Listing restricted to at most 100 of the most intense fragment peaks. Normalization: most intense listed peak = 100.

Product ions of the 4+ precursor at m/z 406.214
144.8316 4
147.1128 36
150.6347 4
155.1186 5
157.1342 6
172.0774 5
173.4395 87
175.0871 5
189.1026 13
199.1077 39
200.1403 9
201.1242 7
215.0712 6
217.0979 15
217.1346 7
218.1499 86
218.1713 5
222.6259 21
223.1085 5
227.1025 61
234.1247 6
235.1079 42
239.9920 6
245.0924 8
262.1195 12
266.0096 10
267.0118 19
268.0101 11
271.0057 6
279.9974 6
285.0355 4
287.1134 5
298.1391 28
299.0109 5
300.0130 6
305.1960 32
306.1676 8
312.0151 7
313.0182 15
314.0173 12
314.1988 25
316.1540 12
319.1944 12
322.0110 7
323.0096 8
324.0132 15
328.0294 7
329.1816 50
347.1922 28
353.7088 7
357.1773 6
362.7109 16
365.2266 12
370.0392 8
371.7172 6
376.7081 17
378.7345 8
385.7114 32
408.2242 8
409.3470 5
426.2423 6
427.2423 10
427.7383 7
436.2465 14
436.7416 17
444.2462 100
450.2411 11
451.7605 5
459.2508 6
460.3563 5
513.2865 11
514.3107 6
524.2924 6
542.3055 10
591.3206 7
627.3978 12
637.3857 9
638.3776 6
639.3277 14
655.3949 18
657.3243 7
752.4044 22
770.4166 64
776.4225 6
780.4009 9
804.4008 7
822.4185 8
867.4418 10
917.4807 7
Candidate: EKRGAIDFNFPEAK - almost certain, 99%
Modifications: none | Molecular formula: C73H112N20O22 | Calculated monoisotopic mass: 1620.8260 Da | Share of listed intensity explained: 53% | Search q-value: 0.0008 | Protein: Ribonuclease R (rnr, Q185A2) | Taxon: Clostridioides difficile | Precursor neutral mass: 1620.827 Da | Order not shown by the fragments: E1-A5
Annotated peaks: 147.11 = y1, 218.15 = y2, 347.19 = y3, 444.25 = y4, 222.63 = y4²⁺, 591.32 = y5, 542.31 = b5, 655.39 = b6, 770.42 = b7, 385.71 = b7²⁺, 917.48 = b8, 459.25 = b8²⁺, 200.14 = y2-H2O, 201.12 = y2-NH3, 329.18 = y3-H2O, 524.29 = b5-H2O, 637.39 = b6-H2O, 319.19 = b6-H2O²⁺, 752.40 = b7-H2O, 376.71 = b7-H2O²⁺, 450.24 = b8-H2O²⁺, 514.31 = a5, 627.40 = a6, 199.11 = internal PE-CO, 227.10 = internal PE, 234.12 = internal FN-CO, 262.12 = internal FN, 298.14 = internal PEA, 357.18 = internal GAID

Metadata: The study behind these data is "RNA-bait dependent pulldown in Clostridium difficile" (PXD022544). The sample was sourced from Clostridioides difficile 630. Conditions of this sample: strain: 630; material: cell lysate; extract: RNA-bait pull-down eluate (streptavidin beads). Digestion enzyme: trypsin. The measurements used Orbitrap Fusion as the mass spectrometer and HCD for fragmentation.